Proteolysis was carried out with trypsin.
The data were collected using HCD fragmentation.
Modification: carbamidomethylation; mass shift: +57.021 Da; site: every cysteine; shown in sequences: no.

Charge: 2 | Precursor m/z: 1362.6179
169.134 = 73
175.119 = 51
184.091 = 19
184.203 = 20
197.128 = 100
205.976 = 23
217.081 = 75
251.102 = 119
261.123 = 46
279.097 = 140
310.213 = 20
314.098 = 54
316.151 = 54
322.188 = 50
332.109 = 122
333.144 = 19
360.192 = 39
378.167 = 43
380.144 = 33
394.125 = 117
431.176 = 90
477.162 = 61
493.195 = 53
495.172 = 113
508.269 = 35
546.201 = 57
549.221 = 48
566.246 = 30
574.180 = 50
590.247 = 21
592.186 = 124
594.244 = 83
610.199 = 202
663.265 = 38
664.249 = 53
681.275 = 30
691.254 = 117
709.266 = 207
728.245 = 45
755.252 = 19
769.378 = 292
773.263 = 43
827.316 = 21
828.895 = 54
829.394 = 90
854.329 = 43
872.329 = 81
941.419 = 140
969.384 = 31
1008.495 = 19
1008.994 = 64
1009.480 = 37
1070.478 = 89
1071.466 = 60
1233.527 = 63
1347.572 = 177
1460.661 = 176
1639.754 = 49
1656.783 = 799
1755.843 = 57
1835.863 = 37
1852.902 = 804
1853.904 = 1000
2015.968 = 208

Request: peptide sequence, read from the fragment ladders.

Since the precursor at m/z 1362.6179 has charge 2+, its neutral mass is 2723.221 Da.

y series read C-terminus first; origin at water plus a proton (19.018):
y1 175.119: +156.101 = R
y2 322.188: +147.069 = F
y3 508.269: +186.081 = W
y5 769.378: +261.109 = a gap that could be F + N
y7 941.419: +172.041 = a gap that could be D + G
y8 1070.478: +129.059 = E
y9 1233.527: +163.049 = Y
y10 1347.572: +114.045 = N
y11 1460.661: +113.089 = L/I
y13 1656.783: +196.122 = a gap that could be P + V
y14 1755.843: +99.060 = V
y15 1852.902: +97.059 = P
y16 2015.968: +163.066 = Y
Gap from the last y ion to MH+: 708.26 = an unresolved gap

b-ion series, N-terminus onward, starting at 1.007 (a proton):
b2 279.097: +278.090 = a gap that could be D + Y, or F + M, or M + M(+15.99)
b3 394.125: +115.028 = D
b4 495.172: +101.047 = T
b5 610.199: +115.027 = D
b6 709.266: +99.067 = V
b7 872.329: +163.063 = Y
b8 969.384: +97.055 = P

The steps fix {278.090}DTDVYPV{196.122}LNYE{172.041}{261.109}WFR, where a mass stands for residues that they leave open. Mass does not tell L from I, so L stands for either.

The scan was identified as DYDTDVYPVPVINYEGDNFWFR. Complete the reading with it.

278.090 Da is DY, whose residues add up to 278.090.
196.122 Da is PV, whose residues add up to 196.121.
172.041 Da is GD, whose residues add up to 172.048.
261.109 Da is NF, whose residues add up to 261.111.
The peptide's calculated mass is 2723.218 Da.

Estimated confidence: 0.99
Identified fragments:
| m/z | ion |
|---|---|
| 169.134 | int. PV-CO |
| 175.119 | y1 |
| 197.128 | int. PV |
| 217.081 | int. DT |
| 251.102 | a2 |
| 261.123 | int. YP |
| 279.097 | b2 |
| 310.213 | int. PVI |
| 314.098 | int. DTD-H2O |
| 316.151 | int. TDV |
| 322.188 | y2 |
| 332.109 | int. DTD |
| 360.192 | int. VYP |
| 378.167 | int. DVY |
| 380.144 | int. YDT |
| 394.125 | b3 |
| 431.176 | int. DTDV |
| 477.162 | b4-H2O |
| 495.172 | b4 |
| 508.269 | y3 |
| 592.186 | b5-H2O |
| 610.199 | b5 |
| 681.275 | a6 |
| 691.254 | b6-H2O |
| 709.266 | b6 |
| 769.378 | y5 |
| 828.895 | y13^2 |
| 829.394 | y13^2 iso1 |
| 854.329 | b7-H2O |
| 872.329 | b7 |
| 941.419 | y7 |
| 969.384 | b8 |
| 1008.495 | y16^2 |
| 1070.478 | y8 |
| 1233.527 | y9 |
| 1347.572 | y10 |
| 1460.661 | y11 |
| 1639.754 | y13-NH3 |
| 1656.783 | y13 |
| 1755.843 | y14 |
| 1835.863 | y15-NH3 |
| 1852.902 | y15 |
| 1853.904 | y15 iso1 |
| 2015.968 | y16 |